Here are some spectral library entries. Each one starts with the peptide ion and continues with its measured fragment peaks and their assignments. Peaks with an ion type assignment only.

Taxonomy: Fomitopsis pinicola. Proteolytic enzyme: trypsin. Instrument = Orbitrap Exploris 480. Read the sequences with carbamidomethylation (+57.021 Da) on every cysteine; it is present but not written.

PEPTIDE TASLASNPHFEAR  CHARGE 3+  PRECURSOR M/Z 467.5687
145.097 [100] a2
173.092 [50] b2
175.119 [20] y1
246.159 [13] y2
378.694 [29] y6²⁺
514.751 [26] y9²⁺
659.328 [15] y5
756.376 [59] y6
957.464 [16] y8
1028.489 [26] y9
Est. probability: 99%

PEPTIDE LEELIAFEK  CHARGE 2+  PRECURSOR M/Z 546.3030
120.081 [52] F immonium
129.102 [35] y1-H2O
130.087 [14] y1-NH3
147.113 [33] y1
215.139 [100] a2
243.134 [69] b2
258.145 [15] y2-H2O
276.155 [15] y2
356.219 [10] int. ELI
372.178 [28] b3
423.223 [31] y3
461.242 [11] int. IAFE
494.260 [52] y4
607.347 [16] y5
720.431 [25] y6
831.466 [12] y7-H2O
849.472 [48] y7
978.517 [27] y8
Est. probability: 99%